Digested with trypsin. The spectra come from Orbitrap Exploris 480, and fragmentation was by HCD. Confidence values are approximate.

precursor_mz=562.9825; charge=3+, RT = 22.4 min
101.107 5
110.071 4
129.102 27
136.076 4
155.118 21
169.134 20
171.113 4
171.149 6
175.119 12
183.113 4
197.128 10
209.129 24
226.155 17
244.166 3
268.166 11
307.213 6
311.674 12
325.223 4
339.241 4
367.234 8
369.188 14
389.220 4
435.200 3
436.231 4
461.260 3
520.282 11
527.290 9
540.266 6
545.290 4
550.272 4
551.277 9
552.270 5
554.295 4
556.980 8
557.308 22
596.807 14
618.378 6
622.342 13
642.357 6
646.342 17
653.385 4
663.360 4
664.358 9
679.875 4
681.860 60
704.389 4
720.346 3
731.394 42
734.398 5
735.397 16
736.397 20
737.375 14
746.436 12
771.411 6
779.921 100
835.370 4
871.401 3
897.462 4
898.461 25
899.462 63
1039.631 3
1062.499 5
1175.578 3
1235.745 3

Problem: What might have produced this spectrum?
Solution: KPVAVINIDDAYGRR
Conf.: secure, 99%
Lower-ranked matches: -

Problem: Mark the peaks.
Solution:
m/z 101.107: a1
m/z 136.076: Y immonium
m/z 169.134: internal PV-CO
m/z 171.113: internal VA
m/z 175.119: y1
m/z 197.128: internal PV
m/z 209.129: b2-NH3
m/z 226.155: b2
m/z 268.166: internal PVA
m/z 307.213: b3-H2O
m/z 311.674: y5^2
m/z 325.223: b3
m/z 367.234: internal PVAV
m/z 369.188: y6^2
m/z 520.282: y14^3
m/z 540.266: y9^2
m/z 556.980: precursor-H2O^3
m/z 557.308: precursor-NH3^3
m/z 596.807: y10^2
m/z 622.342: y5
m/z 646.342: y11^2
m/z 681.860: y12^2
m/z 720.346: y6-NH3
m/z 731.394: y13^2
m/z 737.375: y6
m/z 771.411: y14-NH3^2
m/z 779.921: y14^2
m/z 835.370: y7-NH3
m/z 1062.499: y9-NH3
m/z 1175.578: y10-NH3